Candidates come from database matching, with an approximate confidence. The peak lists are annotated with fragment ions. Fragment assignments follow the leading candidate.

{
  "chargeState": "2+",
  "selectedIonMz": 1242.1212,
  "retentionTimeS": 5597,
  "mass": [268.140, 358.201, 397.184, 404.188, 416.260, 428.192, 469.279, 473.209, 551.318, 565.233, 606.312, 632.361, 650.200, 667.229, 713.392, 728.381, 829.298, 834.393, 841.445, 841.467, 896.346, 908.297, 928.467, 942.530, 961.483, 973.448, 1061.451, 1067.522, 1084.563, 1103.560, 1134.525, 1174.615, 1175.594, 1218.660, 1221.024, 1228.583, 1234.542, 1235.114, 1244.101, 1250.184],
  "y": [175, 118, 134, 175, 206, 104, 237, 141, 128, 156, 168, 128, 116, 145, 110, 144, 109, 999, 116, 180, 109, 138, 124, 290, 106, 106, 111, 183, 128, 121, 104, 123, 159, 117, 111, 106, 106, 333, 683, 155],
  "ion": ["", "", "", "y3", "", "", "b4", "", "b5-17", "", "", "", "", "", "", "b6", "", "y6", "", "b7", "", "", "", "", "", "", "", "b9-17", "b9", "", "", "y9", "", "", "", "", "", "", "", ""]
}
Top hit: LNQIVC[Carbamidomethyl]IDQPQLNIPWFNDR
Posterior probability: 90%
Runners-up: -
Calculated mass: 2482.2427 Da; Mass error: -6.0 ppm; Bonds covered: 7 of 19; Measured neutral mass: 2482.228 Da; Order taken from the database: L1-I4, V5-C6, D8-Q9, P10-Q11, L12-I14, P15-F17, N18-R20

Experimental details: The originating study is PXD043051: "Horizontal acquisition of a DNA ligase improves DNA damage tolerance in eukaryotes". Source organism: Adineta vaga. The sample: material: whole animal soluble protein extract. The protease used was trypsin. Source instrument: timsTOF Pro.